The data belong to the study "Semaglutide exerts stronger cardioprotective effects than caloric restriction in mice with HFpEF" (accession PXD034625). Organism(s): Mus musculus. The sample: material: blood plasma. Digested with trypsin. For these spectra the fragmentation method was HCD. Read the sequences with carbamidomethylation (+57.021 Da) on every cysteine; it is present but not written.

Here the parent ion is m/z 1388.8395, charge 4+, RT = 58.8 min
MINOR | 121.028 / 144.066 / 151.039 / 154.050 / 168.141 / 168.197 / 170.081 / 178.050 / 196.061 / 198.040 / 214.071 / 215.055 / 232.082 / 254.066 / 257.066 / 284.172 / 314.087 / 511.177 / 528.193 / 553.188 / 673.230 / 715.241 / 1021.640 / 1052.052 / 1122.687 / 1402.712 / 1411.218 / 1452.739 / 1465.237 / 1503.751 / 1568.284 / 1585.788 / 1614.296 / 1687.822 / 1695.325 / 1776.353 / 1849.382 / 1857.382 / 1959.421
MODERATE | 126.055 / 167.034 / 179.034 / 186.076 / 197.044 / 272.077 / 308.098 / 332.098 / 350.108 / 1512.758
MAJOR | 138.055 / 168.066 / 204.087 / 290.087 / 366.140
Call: not identified
Precursor neutral mass: 5551.329 Da